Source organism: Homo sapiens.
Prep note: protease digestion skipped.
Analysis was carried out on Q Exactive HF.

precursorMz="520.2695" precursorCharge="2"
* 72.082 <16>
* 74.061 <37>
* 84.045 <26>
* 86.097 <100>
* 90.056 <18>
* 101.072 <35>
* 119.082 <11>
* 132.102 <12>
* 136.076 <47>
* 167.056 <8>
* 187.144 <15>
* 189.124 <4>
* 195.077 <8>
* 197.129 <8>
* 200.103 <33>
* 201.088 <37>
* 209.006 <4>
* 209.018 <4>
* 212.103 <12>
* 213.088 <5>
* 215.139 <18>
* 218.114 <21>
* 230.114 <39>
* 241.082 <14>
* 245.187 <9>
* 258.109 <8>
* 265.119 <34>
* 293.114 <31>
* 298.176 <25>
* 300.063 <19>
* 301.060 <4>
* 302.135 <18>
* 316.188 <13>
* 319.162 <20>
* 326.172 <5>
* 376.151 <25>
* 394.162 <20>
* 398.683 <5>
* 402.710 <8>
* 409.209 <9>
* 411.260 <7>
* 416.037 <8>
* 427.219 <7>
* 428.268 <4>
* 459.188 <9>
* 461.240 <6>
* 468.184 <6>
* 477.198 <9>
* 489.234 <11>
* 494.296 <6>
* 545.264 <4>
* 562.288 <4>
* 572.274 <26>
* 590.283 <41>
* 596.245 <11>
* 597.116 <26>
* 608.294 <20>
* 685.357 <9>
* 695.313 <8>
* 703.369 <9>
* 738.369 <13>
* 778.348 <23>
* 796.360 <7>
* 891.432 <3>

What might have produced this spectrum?
YETLTITQA (confident, 99%)

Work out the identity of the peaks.
74.061 (imm. T); 84.045 (imm. E-H2O); 86.097 (imm. L/I); 90.056 (y1); 101.072 (imm. Q); 136.076 (imm. Y); 187.144 (int(TL-CO)); 197.129 (int(TL-H2O)); 200.103 (y2-H2O); 201.088 (y2-NH3); 212.103 (int(TQ-H2O)); 215.139 (int(TL)); 218.114 (y2); 230.114 (int(TQ)); 265.119 (a2); 293.114 (b2); 298.176 (int(TLT-H2O)); 302.135 (y3-NH3); 316.188 (int(TLT)); 319.162 (y3); 376.151 (b3-H2O); 394.162 (b3); 489.234 (b4-H2O); 590.283 (b5-H2O); 608.294 (b5); 703.369 (b6-H2O)

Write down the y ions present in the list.
y1, y2 and y3.

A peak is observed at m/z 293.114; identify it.
The annotation at m/z 293.114 is b2, which stands for the first 2 residues (YE), charge 1+.